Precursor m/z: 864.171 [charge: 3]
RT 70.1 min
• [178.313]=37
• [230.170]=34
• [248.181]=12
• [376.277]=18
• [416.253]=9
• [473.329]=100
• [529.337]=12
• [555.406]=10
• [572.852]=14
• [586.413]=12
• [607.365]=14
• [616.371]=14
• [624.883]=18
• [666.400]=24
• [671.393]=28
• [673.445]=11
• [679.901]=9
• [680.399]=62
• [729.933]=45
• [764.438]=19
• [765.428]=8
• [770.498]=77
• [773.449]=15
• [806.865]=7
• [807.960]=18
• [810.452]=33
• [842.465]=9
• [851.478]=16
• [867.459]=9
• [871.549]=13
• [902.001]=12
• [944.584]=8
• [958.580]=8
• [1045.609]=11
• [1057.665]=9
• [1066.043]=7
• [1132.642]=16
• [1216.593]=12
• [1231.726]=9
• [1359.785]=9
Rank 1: (tmt)-K(tmt)DEILSSQVSSSTPSLPK(tmt), 99%
PTMs: a TMT 6/10/11-plex tag on the N-terminus, a TMT 6/10/11-plex tag on K1 and a TMT 6/10/11-plex tag on K18 | Elemental formula: C105[13C]12H199N24[15N]3O37 | Explained intensity: 76% | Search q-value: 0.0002 | Neutral mass: 2589.491 Da
Fragment matches:
230.170: intact tag
376.277: y1
416.253: b3²⁺
473.329: y2
529.337: b5²⁺
572.852: b6²⁺
586.413: y3
607.365: b7-H2O²⁺
616.371: b7²⁺
671.393: b8-H2O²⁺
673.445: y4
680.399: b8²⁺
729.933: b9²⁺
764.438: b10-H2O²⁺
770.498: y5
773.449: b10²⁺
807.960: b11-H2O²⁺
851.478: b12-H2O²⁺
871.549: y6
902.001: b13-H2O²⁺
944.584: b4
958.580: y7
1045.609: y8
1057.665: b5
1132.642: y9
1231.726: b7
1359.785: b8

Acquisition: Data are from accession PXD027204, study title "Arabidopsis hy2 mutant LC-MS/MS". This one is from Arabidopsis thaliana. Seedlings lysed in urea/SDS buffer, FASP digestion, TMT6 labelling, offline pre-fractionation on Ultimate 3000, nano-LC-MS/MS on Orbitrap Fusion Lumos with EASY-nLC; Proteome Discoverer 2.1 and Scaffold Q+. Conditions of this sample: strain: Col-4; material: seedlings; genotype: wild type; medium: half-strength Murashige and Skoog, 1% sucrose, agar; fraction: 5. The digest was prepared with trypsin. Instrument = Orbitrap Fusion Lumos; fragmentation = HCD.